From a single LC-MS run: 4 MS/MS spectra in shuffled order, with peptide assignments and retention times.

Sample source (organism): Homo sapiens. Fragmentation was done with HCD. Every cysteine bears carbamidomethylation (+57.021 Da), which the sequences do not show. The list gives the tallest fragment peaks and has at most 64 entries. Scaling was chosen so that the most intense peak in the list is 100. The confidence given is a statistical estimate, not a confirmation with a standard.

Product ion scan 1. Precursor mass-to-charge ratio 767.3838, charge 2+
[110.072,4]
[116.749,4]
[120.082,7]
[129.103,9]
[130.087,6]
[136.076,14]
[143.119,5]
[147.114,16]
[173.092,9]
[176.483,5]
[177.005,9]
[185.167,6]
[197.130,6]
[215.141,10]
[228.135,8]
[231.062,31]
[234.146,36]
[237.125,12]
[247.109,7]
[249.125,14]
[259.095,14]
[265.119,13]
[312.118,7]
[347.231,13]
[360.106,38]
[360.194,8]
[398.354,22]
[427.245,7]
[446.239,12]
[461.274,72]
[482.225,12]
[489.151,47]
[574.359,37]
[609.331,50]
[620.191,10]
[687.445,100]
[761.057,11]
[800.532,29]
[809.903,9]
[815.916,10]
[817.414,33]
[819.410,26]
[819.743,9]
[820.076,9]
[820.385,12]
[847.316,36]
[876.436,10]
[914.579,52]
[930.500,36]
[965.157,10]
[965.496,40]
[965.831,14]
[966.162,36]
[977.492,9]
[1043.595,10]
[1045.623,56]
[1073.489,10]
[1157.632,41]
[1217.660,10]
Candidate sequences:
1. DDEEMNILINLSK	very high, 99%
Fragment annotation: y1 (147.114) | y2 (234.146) | y3 (347.231) | y4 (461.274) | y5 (574.359) | y6 (687.445) | y7 (800.532) | y8 (914.579) | y9 (1045.623) | b2 (231.062) | b3 (360.106) | b4 (489.151) | b5 (620.191) | b7 (847.316) | b9 (1073.489) | y1-18 (129.103) | y1-17 (130.087) | y10-17 (1157.632) | NI internal (228.135) | EE internal (259.095)
Recorded at 55.5 min

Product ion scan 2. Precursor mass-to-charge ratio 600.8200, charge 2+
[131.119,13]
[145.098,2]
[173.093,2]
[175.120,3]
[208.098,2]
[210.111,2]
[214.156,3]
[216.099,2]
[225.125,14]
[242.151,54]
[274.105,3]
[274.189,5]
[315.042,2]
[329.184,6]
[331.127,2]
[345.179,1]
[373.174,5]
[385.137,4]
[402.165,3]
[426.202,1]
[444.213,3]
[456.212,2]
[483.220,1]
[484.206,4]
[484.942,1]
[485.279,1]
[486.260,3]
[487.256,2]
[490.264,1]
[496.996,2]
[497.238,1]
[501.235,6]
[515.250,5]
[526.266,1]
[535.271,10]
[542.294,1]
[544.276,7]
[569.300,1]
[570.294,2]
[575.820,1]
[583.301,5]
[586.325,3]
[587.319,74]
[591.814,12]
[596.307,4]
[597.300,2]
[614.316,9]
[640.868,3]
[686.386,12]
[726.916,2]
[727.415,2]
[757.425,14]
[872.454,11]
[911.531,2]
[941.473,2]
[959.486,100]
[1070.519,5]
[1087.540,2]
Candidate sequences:
1. IQSDAVPSEVR	very high, 99%
Fragment annotation: y1 (175.120) | y2 (274.189) | y4 (490.264) | y5 (587.319) | y6 (686.386) | y7 (757.425) | y8 (872.454) | y9 (959.486) | y10 (1087.540) | y10^2 (544.276) | b2 (242.151) | b3 (329.184) | b4 (444.213) | b5 (515.250) | b6 (614.316) | y5-17 (570.294) | y9-18 (941.473) | y10-17 (1070.519) | y10-18^2 (535.271) | b2-17 (225.125) | b4-18 (426.202) | b5-18 (497.238) | b6-18 (596.307) | a2 (214.156) | a5 (487.256) | a6 (586.325) | prec-18^2 (591.814) | QS internal (216.099) | SDA internal (274.105) | QSD internal (331.127) | SDAV internal (373.174) | QSDA internal (402.165)
Recorded at 28.6 min

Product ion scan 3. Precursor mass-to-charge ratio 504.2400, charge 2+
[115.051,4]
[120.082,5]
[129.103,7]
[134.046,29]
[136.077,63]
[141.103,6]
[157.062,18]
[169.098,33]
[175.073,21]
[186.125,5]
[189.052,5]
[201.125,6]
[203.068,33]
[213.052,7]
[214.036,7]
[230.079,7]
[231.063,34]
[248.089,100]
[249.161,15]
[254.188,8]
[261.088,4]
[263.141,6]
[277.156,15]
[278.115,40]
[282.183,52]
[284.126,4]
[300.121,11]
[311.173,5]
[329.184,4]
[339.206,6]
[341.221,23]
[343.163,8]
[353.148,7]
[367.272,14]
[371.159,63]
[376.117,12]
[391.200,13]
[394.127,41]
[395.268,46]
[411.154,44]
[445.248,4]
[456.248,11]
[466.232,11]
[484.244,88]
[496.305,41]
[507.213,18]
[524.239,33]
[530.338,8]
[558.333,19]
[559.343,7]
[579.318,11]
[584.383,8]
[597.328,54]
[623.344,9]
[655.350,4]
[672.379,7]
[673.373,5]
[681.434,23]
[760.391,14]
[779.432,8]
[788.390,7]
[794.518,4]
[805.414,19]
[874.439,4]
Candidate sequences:
1. SDPAILYND	very high, 99%
Fragment annotation: y1 (134.046) | y2 (248.089) | y3 (411.154) | y4 (524.239) | y7 (805.414) | b2 (203.068) | b3 (300.121) | b4 (371.159) | b5 (484.244) | b6 (597.328) | b7 (760.391) | b8 (874.439) | y2-18 (230.079) | y2-17 (231.063) | y3-17 (394.127) | y4-17 (507.213) | y7-17 (788.390) | b4-18 (353.148) | b5-18 (466.232) | b6-18 (579.318) | a2 (175.073) | a4 (343.163) | a5 (456.248) | PA-28 internal (141.103) | PA internal (169.098) | LY-28 internal (249.161) | LY internal (277.156) | YN internal (278.115) | PAI internal (282.183) | DPA internal (284.126) | LYN internal (391.200) | PAIL internal (395.268) | PAILY internal (558.333) | PAILYN internal (672.379) | imm Y (136.077)
Recorded at 35.7 min

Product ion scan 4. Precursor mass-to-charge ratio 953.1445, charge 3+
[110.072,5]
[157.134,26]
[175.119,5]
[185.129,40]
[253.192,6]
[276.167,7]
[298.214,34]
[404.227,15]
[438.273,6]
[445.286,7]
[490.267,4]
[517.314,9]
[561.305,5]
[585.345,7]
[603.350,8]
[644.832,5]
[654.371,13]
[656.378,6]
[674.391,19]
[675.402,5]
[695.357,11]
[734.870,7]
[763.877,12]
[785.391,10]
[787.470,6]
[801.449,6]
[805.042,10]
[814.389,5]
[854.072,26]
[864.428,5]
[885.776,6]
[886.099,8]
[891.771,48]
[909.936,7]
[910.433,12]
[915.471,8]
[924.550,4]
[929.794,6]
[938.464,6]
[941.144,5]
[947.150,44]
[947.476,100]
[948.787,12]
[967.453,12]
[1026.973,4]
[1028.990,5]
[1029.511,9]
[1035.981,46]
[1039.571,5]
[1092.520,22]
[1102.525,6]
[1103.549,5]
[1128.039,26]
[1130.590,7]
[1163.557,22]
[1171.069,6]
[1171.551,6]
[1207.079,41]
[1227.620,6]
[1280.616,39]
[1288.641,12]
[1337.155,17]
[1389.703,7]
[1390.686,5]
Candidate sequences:
1. AIIFSAAIHDYEHTGTTNNFHIQTR	very high, 99%
Fragment annotation: y1 (175.119) | y2 (276.167) | y3 (404.227) | y4 (517.314) | y5 (654.371) | y6 (801.449) | y7 (915.471) | y8 (1029.511) | y9 (1130.590) | y11 (1288.641) | y11^2 (644.832) | y12 (1389.703) | y12^2 (695.357) | y13^2 (763.877) | y15^2 (909.936) | y16^2 (967.453) | y17^2 (1035.981) | y18^2 (1092.520) | y19^2 (1128.039) | y20^2 (1163.557) | y21^2 (1207.079) | y22^2 (1280.616) | y22^3 (854.072) | y23^2 (1337.155) | y23^3 (891.771) | b2 (185.129) | b3 (298.214) | b4 (445.286) | b6 (603.350) | b7 (674.391) | b8 (787.470) | b9 (924.550) | b10 (1039.571) | b13^2 (734.870) | b14^2 (785.391) | b16^2 (864.428) | b19^2 (1028.990) | b20^2 (1102.525) | b21^2 (1171.069) | b22^2 (1227.620) | y17-18^2 (1026.973) | b6-18 (585.345) | b7-18 (656.378) | a2 (157.134) | prec-18^3 (947.150) | prec-17^3 (947.476) | imm H (110.072) | y15^2 M+1 (910.433)
Recorded at 47.8 min